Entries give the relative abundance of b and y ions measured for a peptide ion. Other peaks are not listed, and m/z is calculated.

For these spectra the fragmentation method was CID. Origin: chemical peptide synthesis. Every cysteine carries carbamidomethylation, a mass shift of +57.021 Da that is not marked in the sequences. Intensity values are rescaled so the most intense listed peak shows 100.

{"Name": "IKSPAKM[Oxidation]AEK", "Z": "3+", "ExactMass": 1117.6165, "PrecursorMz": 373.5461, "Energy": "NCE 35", "mz": [147.113,165.113,174.100,242.186,247.618,249.158,276.155,311.665,313.205,329.218,347.184,347.193,386.723,395.710,422.241,426.271,439.226,486.763,494.228,497.308,503.273,622.323,625.403,693.360,772.439,790.413,877.445], "intensity": [3.6,0.1,0.2,7.0,1.4,1.2,0.9,3.0,2.6,3.7,5.2,5.2,3.1,8.6,5.1,1.5,100.0,12.4,15.8,1.4,31.9,1.5,0.9,1.0,0.2,1.3,0.9], "ion": ["y1+","b3++","y3++","b2+","y4++","b5++","y2+","y5++","b6++","b3+","y6++","y3+","b7++","y7++","b8++","b4+","y8++","b9++","y4+","b5+","y9++","y5+","b6+","y6+","b7+","y7+","y8+"]}

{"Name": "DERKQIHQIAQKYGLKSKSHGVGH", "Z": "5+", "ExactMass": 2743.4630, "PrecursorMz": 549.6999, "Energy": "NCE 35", "mz": [156.077,169.421,177.096,185.098,198.431,201.093,213.098,241.130,245.077,257.477,270.140,297.143,303.163,312.167,329.169,350.533,361.191,369.188,369.540,401.178,404.707,407.223,449.909,466.593,468.754,492.607,509.279,525.296,529.273,532.958,546.962,553.807,570.653,574.812,593.279,610.331,613.339,635.339,646.362,657.331,659.026,674.360,675.373,696.720,699.386,721.374,738.408,739.406,763.415,770.416,782.105,792.768,798.934,808.406,811.775,819.939,844.798,848.450,855.476,863.805,877.153,904.992,907.474,919.505,936.501,969.039,1012.555,1035.533,1044.577,1049.585,1076.603,1106.607,1108.606,1148.617,1172.653,1219.654,1250.704,1266.693,1269.670,1347.713,1397.765,1596.860], "intensity": [7.0,2.1,0.6,2.6,1.9,4.3,17.8,3.4,5.3,4.6,3.4,12.1,15.4,7.9,3.5,4.9,6.0,46.0,46.0,7.8,12.5,4.0,9.5,4.2,41.0,32.7,33.6,26.3,26.2,33.1,0.1,38.4,55.7,25.2,33.1,67.3,41.1,71.0,31.2,45.4,28.7,100.0,40.9,15.7,23.2,19.5,87.2,30.0,9.7,20.1,5.6,5.9,13.0,25.3,8.5,4.9,1.9,3.6,9.4,2.3,1.3,7.9,12.8,3.1,4.4,5.1,1.7,3.2,0.3,0.5,0.3,1.0,0.2,2.2,0.3,1.9,0.1,0.1,0.1,0.6,0.1,0.1], "ion": ["y1+","y5+++","b4+++","y4++","y6+++","b3++","y2+","y7+++","b2+","b6+++","y8+++","y6++","b7+++","y3+","b5++","y10+++","y7++","y4+","y11+++","b3+","y8++","b10+++","b11+++","y13+++","y9++","b12+++","y14+++","y10++","b4+","y15+++","b13+++","y11++","y16+++","b9++","y6+","b10++","y17+++","y12++","b16+++","b5+","y18+++","b11++","b17+++","y19+++","y13++","y7+","b12++","y20+++","y14++","b6+","y21+++","b20+++","y15++","y8+","b21+++","b13++","b22+++","b14++","y16++","b23+++","y23+++","b15++","b7+","y17++","y9+","b16++","b17++","b8+","y19++","y10+","b18++","y11+","y20++","b9+","y21++","b10+","y22++","b22++","y12+","b11+","y13+","y15+"]}

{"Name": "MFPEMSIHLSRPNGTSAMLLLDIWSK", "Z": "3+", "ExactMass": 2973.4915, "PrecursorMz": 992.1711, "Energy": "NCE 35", "mz": [279.116,376.169,381.213,420.224,487.217,494.297,505.212,533.308,543.759,587.275,595.336,636.252,648.335,665.326,689.376,713.852,723.284,761.419,770.874,799.384,836.368,849.908,874.503,901.485,928.943,945.001,973.427,987.587,1001.543,1051.005,1070.073,1086.511,1107.547,1118.628,1126.615,1164.089,1170.131,1173.543,1189.665,1221.603,1235.651,1276.697,1278.145,1300.172,1329.644,1348.699,1371.184,1377.745,1414.700,1422.233,1426.697,1434.766,1540.740,1548.809,1597.761,1645.862,1698.809,1785.841,1856.878], "intensity": [0.3,0.6,0.3,5.3,1.2,0.6,1.9,12.5,1.1,0.5,0.2,4.2,5.1,8.2,1.8,1.9,3.9,7.0,3.6,2.9,2.3,2.7,7.2,19.9,5.1,42.5,10.3,0.2,14.0,11.9,60.8,11.2,11.5,6.2,13.0,7.4,30.8,4.0,4.0,26.3,19.2,6.2,8.2,5.0,4.9,100.0,7.6,1.2,5.8,3.2,0.2,1.6,0.5,0.3,0.2,6.4,0.4,0.1,0.1], "ion": ["b2+","b3+","y6++","y3+","b8++","y8++","b4+","y4+","b9++","b10++","y10++","b5+","y5+","b11++","y12++","b12++","b6+","y6+","b13++","b14++","b7+","b15++","y7+","y16++","b17++","y17++","b8+","y8+","y18++","b19++","y19++","b9+","b20++","y9+","y20++","b21++","y21++","b10+","y10+","b22++","y22++","y11+","b23++","y23++","b11+","y24++","b24++","y12+","b25++","y25++","b12+","y13+","b13+","y14+","b14+","y15+","b15+","b16+","b17+"]}

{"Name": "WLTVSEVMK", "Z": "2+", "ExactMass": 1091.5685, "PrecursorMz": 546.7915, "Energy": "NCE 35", "mz": [253.636,278.153,297.152,300.171,377.222,397.210,401.218,500.287,506.264,587.319,593.296,692.365,716.361,793.412,815.430,906.496,946.470], "intensity": [0.1,2.0,0.2,27.1,1.4,0.7,8.1,2.2,3.4,0.9,9.8,12.1,1.0,100.0,0.8,3.8,2.1], "ion": ["y4++","y2+","y5++","b2+","y3+","y7++","b3+","b4+","y4+","b5+","y5+","y6+","b6+","y7+","b7+","y8+","b8+"]}

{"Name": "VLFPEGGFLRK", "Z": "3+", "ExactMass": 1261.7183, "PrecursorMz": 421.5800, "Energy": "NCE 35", "mz": [147.113,208.653,213.160,282.187,303.214,310.698,339.208,360.228,403.730,416.298,452.256,457.281,525.790,558.814,563.366,582.332,586.324,620.388,643.345,677.409,700.366,806.452,847.435,903.505], "intensity": [0.2,0.1,37.5,0.2,0.1,0.1,4.6,6.0,1.0,0.1,60.9,0.2,100.0,0.3,0.1,30.0,0.9,0.1,0.1,0.9,0.1,0.3,0.1,0.2], "ion": ["y1+","y3++","b2+","y4++","y2+","y5++","y6++","b3+","y7++","y3+","y8++","b4+","y9++","b10++","y4+","y10++","b5+","y5+","b6+","y6+","b7+","y7+","b8+","y8+"]}

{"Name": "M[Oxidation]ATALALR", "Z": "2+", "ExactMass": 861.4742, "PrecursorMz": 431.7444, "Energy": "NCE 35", "mz": [175.119,219.080,236.666,272.184,288.203,320.127,322.708,358.227,359.240,391.165,472.324,504.249,543.361,575.286,644.409,688.370,715.446], "intensity": [11.5,72.7,1.0,1.2,18.8,19.5,2.2,1.2,48.2,31.7,39.5,14.4,75.1,9.6,100.0,6.1,9.1], "ion": ["y1+","b2+","y4++","y5++","y2+","b3+","y6++","y7++","y3+","b4+","y4+","b5+","y5+","b6+","y6+","b7+","y7+"]}

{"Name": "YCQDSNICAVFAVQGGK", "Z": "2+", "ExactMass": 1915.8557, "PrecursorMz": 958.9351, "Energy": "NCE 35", "mz": [324.101,389.214,403.232,438.751,452.160,488.283,559.320,567.187,575.308,632.329,654.219,675.845,706.388,733.359,768.262,797.388,805.457,876.494,877.403,881.346,1036.524,1041.376,1112.414,1149.609,1211.482,1263.651,1350.683,1358.550,1429.588,1465.710,1528.656,1593.769,1656.714,1713.736,1770.757], "intensity": [6.8,14.1,1.0,1.0,4.5,10.3,21.6,13.3,10.0,1.1,7.5,5.0,80.3,10.7,13.3,19.5,31.3,24.0,10.3,31.8,100.0,7.1,11.7,28.9,35.3,22.7,24.3,12.3,10.4,16.7,31.9,13.6,11.3,0.3,4.9], "ion": ["b2+","y4+","y8++","y9++","b3+","y5+","y6+","b4+","y11++","y12++","b5+","y13++","y7+","y14++","b6+","y15++","y8+","y9+","y16++","b7+","y10+","b8+","b9+","y11+","b10+","y12+","y13+","b11+","b12+","y14+","b13+","y15+","b14+","b15+","b16+"]}

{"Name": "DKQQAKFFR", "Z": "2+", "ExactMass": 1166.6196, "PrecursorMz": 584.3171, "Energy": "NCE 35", "mz": [175.119,244.129,286.145,299.179,322.187,350.193,372.188,469.256,497.261,500.246,526.804,571.283,597.351,668.388,699.378,796.446,846.447,924.505,993.515,1052.600], "intensity": [5.6,1.9,1.5,0.9,3.6,0.8,2.3,14.0,6.5,2.0,100.0,9.7,1.6,2.4,3.8,1.1,1.4,3.4,8.1,0.1], "ion": ["y1+","b2+","b5++","y4++","y2+","b6++","b3+","y3+","b8++","b4+","y8++","b5+","y4+","y5+","b6+","y6+","b7+","y7+","b8+","y8+"]}

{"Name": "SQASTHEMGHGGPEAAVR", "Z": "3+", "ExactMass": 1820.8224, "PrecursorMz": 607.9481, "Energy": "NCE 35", "mz": [175.119,216.098,273.156,274.187,287.135,306.640,321.682,345.224,371.162,374.167,378.704,416.262,447.233,465.193,475.215,475.744,533.722,541.264,545.304,562.233,590.744,605.785,612.274,639.270,642.357,674.315,699.378,703.791,724.839,739.310,741.316,756.400,768.355,774.828,803.873,824.363,867.902,872.357,893.459,929.378,950.480,1066.437,1081.521,1123.458,1180.480,1210.563], "intensity": [0.5,8.6,0.2,0.6,4.2,0.9,1.4,1.3,0.3,0.4,1.9,4.9,4.6,0.1,0.1,2.4,11.0,8.4,2.3,7.4,35.9,0.2,0.5,0.4,6.5,13.7,7.7,2.4,12.4,1.5,3.4,19.2,36.4,3.7,100.0,2.5,0.1,1.8,1.2,2.4,1.7,1.0,1.9,0.1,0.6,0.3], "ion": ["y1+","b2+","y5++","y2+","b3+","b6++","y6++","y3+","b7++","b4+","y8++","y4+","y9++","b9++","b5+","y10++","b10++","y11++","y5+","b11++","b12++","y12++","b6+","b13++","y6+","y13++","y7+","b14++","y14++","b15++","b7+","y8+","y15++","b16++","y16++","b17++","y17++","b8+","y9+","b9+","y10+","b10+","y11+","b11+","b12+","y12+"]}

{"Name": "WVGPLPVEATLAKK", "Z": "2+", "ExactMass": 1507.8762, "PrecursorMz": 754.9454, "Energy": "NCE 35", "mz": [275.208,286.155,343.176,346.245,430.266,440.229,459.329,478.792,535.334,553.313,560.377,583.861,612.372,631.414,650.366,661.906,749.434,760.456,859.525,878.477,949.514,956.578,1050.562,1069.662,1163.646,1166.714,1223.736,1234.683,1322.804,1362.778], "intensity": [1.1,4.0,1.8,1.1,0.3,0.3,0.9,12.5,2.4,5.6,1.8,7.2,100.0,3.9,0.6,9.4,0.2,2.3,1.9,1.9,1.6,38.3,0.6,1.7,1.1,7.6,29.1,2.0,0.7,1.8], "ion": ["y2+","b2+","b3+","y3+","y8++","b4+","y4+","y9++","y10++","b5+","y5+","y11++","y12++","y6+","b6+","y13++","b7+","y7+","y8+","b8+","b9+","y9+","b10+","y10+","b11+","y11+","y12+","b12+","y13+","b13+"]}

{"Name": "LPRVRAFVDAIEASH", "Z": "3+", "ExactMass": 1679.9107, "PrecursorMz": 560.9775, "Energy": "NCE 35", "mz": [156.077,184.126,211.144,222.098,243.109,278.640,311.711,314.146,314.158,347.230,367.245,420.764,421.206,443.188,466.314,470.298,494.740,527.811,530.259,556.273,563.330,608.309,619.872,622.415,627.310,684.393,693.452,719.912,735.894,742.337,763.428,784.421,840.520,841.405,939.589,988.473,1054.616,1059.510,1125.653,1238.737,1367.779], "intensity": [0.1,0.1,0.1,0.1,4.2,0.5,2.1,3.7,3.7,0.5,0.5,0.7,0.3,1.7,0.8,2.5,0.9,46.9,1.1,0.2,1.5,0.4,10.9,1.2,9.1,54.4,1.3,50.2,0.2,5.1,100.0,0.6,0.2,0.8,0.2,0.3,0.3,0.2,0.1,0.1,0.1], "ion": ["y1+","b3++","b2+","y4++","y2+","y5++","b5++","y3+","y6++","b6++","b3+","b7++","y8++","y4+","b4+","b8++","y9++","b9++","y10++","y5+","b10++","y11++","b11++","b5+","y6+","b12++","b6+","b13++","y13++","y7+","b14++","y14++","b7+","y8+","b8+","y9+","b9+","y10+","b10+","b11+","b12+"]}